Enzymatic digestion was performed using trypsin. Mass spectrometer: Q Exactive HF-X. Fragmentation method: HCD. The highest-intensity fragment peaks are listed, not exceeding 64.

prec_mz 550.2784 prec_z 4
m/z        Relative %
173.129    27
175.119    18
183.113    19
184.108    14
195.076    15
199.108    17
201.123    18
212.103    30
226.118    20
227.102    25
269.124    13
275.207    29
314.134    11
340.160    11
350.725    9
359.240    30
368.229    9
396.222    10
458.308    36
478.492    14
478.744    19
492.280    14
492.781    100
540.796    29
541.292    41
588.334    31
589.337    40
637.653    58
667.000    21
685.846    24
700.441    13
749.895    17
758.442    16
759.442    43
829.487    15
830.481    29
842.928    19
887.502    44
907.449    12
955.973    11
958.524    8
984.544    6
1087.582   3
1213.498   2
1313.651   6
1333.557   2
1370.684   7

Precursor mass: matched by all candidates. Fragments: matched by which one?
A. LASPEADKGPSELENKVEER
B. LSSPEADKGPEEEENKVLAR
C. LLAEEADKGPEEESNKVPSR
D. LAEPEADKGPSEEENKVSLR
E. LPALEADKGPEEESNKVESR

It's B: LSSPEADKGPEEEENKVLAR.

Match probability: 99%
Peak annotations: a2 173.129, y1 175.119, b2-18 183.113, b2 201.123, SPE internal 314.134, y6^2+ 350.725, y3 359.240, y4 458.308, y17^4+ 478.492, y17^4+ 13C 478.744, y17^3+ 637.653, y12^2+ 685.846, y6 700.441, y13^2+ 749.895, y7 829.487, y15^2+ 842.928, y16^2+ 907.449, y17^2+ 955.973, y8 958.524, y9 1087.582, y11 1313.651, y12 1370.684